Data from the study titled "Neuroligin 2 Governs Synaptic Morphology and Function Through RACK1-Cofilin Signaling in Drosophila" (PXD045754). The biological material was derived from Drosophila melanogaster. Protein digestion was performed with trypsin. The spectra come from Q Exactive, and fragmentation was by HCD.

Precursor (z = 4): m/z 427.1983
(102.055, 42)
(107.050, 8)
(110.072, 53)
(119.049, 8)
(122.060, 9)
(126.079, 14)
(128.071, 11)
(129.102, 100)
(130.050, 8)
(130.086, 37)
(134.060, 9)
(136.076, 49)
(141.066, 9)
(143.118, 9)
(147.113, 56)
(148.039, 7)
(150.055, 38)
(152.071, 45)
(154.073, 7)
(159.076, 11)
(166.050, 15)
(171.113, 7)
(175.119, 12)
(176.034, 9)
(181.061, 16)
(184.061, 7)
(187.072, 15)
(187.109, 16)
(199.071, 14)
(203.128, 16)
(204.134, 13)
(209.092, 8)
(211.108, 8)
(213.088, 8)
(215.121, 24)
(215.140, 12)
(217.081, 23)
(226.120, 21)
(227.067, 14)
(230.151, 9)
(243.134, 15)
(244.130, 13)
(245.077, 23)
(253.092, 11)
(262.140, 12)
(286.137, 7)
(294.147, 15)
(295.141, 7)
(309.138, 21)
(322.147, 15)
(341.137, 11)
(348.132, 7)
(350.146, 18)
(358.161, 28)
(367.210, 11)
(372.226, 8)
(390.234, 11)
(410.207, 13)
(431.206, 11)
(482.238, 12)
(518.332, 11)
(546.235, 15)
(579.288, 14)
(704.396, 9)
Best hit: IEDVGEDEDADKKDK - 0.99
Mods: none; Calculated mass: 1704.7690 Da; Error: -2.9 ppm; Taxon: Drosophila melanogaster; Measured neutral mass: 1704.764 Da
Identified fragments: 102.055 [imm E]; 129.102 [y1-H2O]; 130.086 [y1-NH3]; 147.113 [y1]; 187.109 [y3-NH3++]; 215.140 [a2]; 243.134 [b2]; 244.130 [y2-H2O]; 262.140 [y2]; 358.161 [b3]; 372.226 [y3-H2O]; 390.234 [y3]; 518.332 [y4]; 704.396 [y6]